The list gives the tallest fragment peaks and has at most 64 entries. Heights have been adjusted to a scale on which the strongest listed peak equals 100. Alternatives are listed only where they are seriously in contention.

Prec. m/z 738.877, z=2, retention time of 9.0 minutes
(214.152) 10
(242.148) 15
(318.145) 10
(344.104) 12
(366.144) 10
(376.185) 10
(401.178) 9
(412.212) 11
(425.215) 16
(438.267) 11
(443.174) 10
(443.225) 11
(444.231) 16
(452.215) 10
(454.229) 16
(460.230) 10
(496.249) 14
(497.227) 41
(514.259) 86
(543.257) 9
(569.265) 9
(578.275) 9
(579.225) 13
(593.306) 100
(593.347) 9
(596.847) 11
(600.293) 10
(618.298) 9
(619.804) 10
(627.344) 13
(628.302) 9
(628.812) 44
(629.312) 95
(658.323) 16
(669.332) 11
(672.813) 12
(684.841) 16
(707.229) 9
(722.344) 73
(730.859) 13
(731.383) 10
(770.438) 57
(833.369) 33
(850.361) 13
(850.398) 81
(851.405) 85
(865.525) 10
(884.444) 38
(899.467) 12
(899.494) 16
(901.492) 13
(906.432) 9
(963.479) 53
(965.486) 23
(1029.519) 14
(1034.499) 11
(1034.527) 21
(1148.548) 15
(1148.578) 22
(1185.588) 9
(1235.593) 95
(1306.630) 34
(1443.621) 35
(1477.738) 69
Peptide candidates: {"[Carbamidomethyl]-LASNALQEPSSFR": "80%"}
Precursor neutral mass: 1475.739 Da
Marked peaks:
496.249 → y4
593.306 → y5
722.344 → y6
850.398 → y7
963.479 → y8
1034.527 → y9
1148.578 → y10
1235.593 → y11
618.298 → y11(2+)
1306.630 → y12
242.148 → b2
443.225 → b4
514.259 → b5
627.344 → b6
884.444 → b8
833.369 → y7-17
425.215 → b4-18
497.227 → b5-17
214.152 → a2
851.405 → y7+i

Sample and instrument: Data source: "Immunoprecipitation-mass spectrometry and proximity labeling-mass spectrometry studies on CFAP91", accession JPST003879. Biological source: Mus musculus. Anti-FLAG immunoprecipitation of testis lysates, or biotin proximity labelling (250 µM biotin, 16 h) of cauda epididymal sperm followed by streptavidin pull-down; nanoLC C18 reversed-phase coupled to a timsTOF Pro, Mascot/SwissProt search, Scaffold quantification. The sample: method: nanoLC-MS/MS, timsTOF Pro. Enzyme used for proteolysis: trypsin.